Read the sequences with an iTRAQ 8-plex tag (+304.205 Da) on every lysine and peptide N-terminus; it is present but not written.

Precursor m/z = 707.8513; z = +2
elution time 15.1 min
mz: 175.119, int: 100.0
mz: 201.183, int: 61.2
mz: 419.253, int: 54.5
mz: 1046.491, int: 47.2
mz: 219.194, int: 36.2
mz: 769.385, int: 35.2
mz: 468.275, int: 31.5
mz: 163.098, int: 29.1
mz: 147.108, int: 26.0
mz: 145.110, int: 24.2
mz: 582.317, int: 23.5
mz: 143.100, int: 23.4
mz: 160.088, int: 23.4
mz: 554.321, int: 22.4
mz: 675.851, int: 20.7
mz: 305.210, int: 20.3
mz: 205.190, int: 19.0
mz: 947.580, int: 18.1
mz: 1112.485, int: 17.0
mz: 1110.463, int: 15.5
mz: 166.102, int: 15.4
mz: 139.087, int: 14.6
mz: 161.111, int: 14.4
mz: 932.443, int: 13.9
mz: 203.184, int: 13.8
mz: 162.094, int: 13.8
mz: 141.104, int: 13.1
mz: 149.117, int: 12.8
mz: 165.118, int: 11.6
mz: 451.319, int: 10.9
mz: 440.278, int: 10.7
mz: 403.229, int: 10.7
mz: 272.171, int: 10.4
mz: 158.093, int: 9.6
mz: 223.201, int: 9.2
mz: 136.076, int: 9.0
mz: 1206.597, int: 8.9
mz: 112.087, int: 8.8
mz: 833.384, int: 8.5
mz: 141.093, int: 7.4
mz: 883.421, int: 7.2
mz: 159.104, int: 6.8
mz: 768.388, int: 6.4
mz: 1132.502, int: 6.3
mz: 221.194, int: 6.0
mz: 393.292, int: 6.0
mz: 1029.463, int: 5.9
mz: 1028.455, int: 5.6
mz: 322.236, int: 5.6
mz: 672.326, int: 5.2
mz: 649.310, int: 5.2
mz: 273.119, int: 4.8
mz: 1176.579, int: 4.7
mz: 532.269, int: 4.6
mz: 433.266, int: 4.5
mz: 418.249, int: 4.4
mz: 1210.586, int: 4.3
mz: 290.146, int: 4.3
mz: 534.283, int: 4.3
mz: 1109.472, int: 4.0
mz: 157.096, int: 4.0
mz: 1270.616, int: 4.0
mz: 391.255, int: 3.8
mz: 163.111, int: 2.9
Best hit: NYPGM[+15.9949]ELDR - 98%
Mods: oxidation on M5
Formula: C53[13C]7H95N16[15N]O20S
Calculated monoisotopic mass: 1413.6865 Da
Explained intensity: 37%
Bond coverage: 6 of 8
Neutral mass: 1413.688 Da
Stretches of unproven order: P3-M5
Peak labels: y(1) = 175.119; b(1) = 419.253; y(7)-64 = 769.385; b(2) = 582.317; a(2) = 554.321; parent-64^2+ = 675.851; cleaved tag = 305.210; y(8)-64 = 932.443; y(3) = 403.229; y(1)-17 = 158.093; Imm-Y = 136.076; Imm-R-17 = 112.087; y(7) = 833.384; b(5) = 883.421; y(6)-64 = 672.326; y(2)-17 = 273.119; b(8)-64 = 1176.579; y(4) = 532.269; y(2) = 290.146; a(1) = 391.255

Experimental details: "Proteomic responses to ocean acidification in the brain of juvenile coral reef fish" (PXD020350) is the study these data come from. The sample originates from Acanthochromis polyacanthus. Whole brain proteins from AllPrep flow-through, acetone precipitated, urea lysis, trypsin digestion, Sep-Pak desalting, iTRAQ 8-plex labelling of pooled samples, SCX fractionation into 15 fractions, nanoLC-MS/MS on Q Exactive HF, positive mode, top-10 HCD, three technical replicates. Sample details: material: whole brain; time: juvenile, 5 weeks old; extract: protein, tryptic peptides, SCX fractionated; mixed channels: control and elevated CO2 (short-term, long-term, inter-generational) for sensitive and tolerant parental phenotypes. Proteins were proteolysed with trypsin. Data acquired on Q Exactive HF.